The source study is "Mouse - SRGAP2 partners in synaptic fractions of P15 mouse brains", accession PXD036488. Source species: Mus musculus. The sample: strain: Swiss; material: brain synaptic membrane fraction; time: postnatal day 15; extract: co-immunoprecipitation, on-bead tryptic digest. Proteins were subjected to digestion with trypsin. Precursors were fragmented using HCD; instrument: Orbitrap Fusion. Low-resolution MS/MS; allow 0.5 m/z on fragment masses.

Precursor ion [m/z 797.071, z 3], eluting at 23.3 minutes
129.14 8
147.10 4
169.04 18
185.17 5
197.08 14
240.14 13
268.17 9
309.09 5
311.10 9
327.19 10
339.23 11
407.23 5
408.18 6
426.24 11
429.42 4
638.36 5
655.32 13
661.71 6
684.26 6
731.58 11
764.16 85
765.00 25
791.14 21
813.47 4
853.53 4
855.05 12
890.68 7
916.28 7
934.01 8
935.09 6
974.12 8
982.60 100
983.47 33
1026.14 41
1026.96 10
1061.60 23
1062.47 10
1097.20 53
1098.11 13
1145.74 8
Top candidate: VPAASPSAHSISASTPDRTHFPR - 90%
Intensity explained: 73% | Bonds covered: 10 of 22 | Organism: Mus musculus | Measured neutral mass: 2388.191 Da
Peak annotations: y6 = 813.47 | y6++ = 407.23 | y15++ = 855.05 | y16++ = 890.68 | y17++ = 934.01 | y18++ = 982.60 | y18+++ = 655.32 | y19++ = 1026.14 | y20++ = 1061.60 | y21++ = 1097.20 | y22++ = 1145.74 | y22+++ = 764.16 | b2 = 197.08 | b3 = 268.17 | b4 = 339.23 | b5 = 426.24 | b16++ = 731.58 | b5-H2O = 408.18 | a2 = 169.04 | a3 = 240.14 | prec-H2O+++ = 791.14